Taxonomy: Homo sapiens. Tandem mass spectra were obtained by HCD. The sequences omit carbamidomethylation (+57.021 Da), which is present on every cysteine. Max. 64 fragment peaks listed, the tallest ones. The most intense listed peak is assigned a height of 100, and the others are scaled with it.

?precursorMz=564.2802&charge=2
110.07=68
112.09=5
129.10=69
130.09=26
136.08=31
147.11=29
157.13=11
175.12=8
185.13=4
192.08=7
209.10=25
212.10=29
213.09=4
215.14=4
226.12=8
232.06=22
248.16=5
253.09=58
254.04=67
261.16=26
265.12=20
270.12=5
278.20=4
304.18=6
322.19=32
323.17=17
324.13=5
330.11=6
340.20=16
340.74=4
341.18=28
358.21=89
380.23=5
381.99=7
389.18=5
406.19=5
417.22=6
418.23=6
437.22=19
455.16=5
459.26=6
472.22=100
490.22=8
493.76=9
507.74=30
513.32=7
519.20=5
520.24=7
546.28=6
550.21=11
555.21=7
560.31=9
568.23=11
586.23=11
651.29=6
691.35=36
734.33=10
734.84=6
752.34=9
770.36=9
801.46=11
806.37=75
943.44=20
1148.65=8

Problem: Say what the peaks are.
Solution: immonium H 110.07 | y1-H2O 129.10 | y1-NH3 130.09 | y1 147.11 | a2 157.13 | b2 185.13 | internal AH 209.10 | internal PN 212.10 | internal HN[Deamidated] 253.09 | y2 261.16 | b3-H2O 304.18 | b3 322.19 | internal AHN[Deamidated] 324.13 | y3-H2O 340.20 | y3-NH3 341.18 | y3 358.21 | b4 437.22 | y4 459.26 | y8²⁺ 472.22 | y9²⁺ 507.74 | y5 560.31 | b6-H2O 651.29 | y6 691.35 | b7-H2O 752.34 | b7 770.36 | y7 806.37 | y8 943.44

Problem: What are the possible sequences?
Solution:
1) IAHN[Deamidated]MTTPNK (0.99)

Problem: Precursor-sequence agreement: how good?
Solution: m/z calculated: 564.2793. Resulting error: +1.6 ppm.